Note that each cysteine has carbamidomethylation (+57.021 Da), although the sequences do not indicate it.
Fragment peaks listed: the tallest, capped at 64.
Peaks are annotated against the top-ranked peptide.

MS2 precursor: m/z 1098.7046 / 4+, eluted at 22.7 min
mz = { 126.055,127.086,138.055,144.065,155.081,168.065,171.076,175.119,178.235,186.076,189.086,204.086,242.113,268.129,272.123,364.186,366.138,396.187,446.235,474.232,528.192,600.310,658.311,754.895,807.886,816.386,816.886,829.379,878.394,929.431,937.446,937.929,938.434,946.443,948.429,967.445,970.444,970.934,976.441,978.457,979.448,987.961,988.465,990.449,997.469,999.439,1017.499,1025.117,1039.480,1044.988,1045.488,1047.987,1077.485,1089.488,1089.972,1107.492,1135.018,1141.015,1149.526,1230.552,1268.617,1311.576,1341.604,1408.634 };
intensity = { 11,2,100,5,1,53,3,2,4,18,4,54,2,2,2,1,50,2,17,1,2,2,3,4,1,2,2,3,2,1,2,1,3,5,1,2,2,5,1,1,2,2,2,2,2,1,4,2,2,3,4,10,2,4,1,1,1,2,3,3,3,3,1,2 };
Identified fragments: 175.12: y_1, 446.24: y_4, 658.31: y_6, 878.39: y_8, 979.45: y_9, 1107.49: y_10, 364.19: b_3, 600.31: b_5, 1089.49: y_10-H2O, 997.47: b_9-NH3, 138.06: ox HexNAc fragment, 144.07: ox HexNAc fragment, 168.07: ox HexNAc-2H2O, 186.08: ox HexNAc-H2O, 204.09: ox HexNAc, 366.14: ox HexHexNAc, 528.19: ox Hex2HexNAc, 946.44: Y0 2+, 1047.99: Y1 2+, 1149.53: Y2 2+, 1230.55: Y3 2+, 1311.58: Y4 2+, 272.12: int. PSS
Putative peptide: TVYVHANQTGYPDPSSR plus an N-glycan near 2499 Da; its composition is open, taking the precursor as the M+1 isotope peak (prob. 90%)
Neutral mass: 4390.789 Da

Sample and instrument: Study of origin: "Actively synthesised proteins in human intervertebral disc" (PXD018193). Taxon: Homo sapiens. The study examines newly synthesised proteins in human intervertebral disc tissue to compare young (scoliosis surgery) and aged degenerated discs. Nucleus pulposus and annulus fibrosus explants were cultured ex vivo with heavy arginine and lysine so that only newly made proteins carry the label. The sample: material: annulus fibrosus; treatment: ex vivo explant culture with heavy arginine and lysine in hypoxia (1% oxygen); time: 7 days; medium: arginine- and lysine-free alpha-MEM with 10% dialysed FBS, Arg6 and Lys4. The peptides come from proteins digested with trypsin. How were the spectra acquired? On Orbitrap Fusion Lumos, using HCD.